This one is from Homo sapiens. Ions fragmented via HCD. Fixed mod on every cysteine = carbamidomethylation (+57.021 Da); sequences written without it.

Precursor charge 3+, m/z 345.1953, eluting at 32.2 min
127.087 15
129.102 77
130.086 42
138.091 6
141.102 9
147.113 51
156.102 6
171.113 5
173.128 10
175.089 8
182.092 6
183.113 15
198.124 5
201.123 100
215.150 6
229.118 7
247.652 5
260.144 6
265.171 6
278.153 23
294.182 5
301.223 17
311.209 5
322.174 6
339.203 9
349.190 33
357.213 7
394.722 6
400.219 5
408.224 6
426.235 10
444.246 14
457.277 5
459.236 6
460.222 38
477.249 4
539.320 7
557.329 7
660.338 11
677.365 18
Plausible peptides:
#1 [Acetyl]-VSKSLQAMK (0.99)
Modifications: acetylation on the N-terminus
Chemical formula: C44H80N12O14S
Monoisotopic mass: 1032.5638 Da
Protein: Calcium-binding protein 39-like (CAB39L, Q9H9S4)
Species: Homo sapiens
Residues whose order the peaks leave open: V1-S2
Identified fragments:
y1-H2O: 129.102
y1-NH3: 130.086
y1: 147.113
a2: 201.123
b2: 229.118
y2-H2O: 260.144
y2: 278.153
b3-H2O: 339.203
y3: 349.190
b3: 357.213
y7-NH3++: 394.722
SLQA internal: 400.219
b4-H2O: 426.235
b4: 444.246
KSLQ internal: 457.277
y4-H2O: 459.236
y4-NH3: 460.222
y4: 477.249
b5-H2O: 539.320
b5: 557.329
y6-NH3: 660.338
y6: 677.365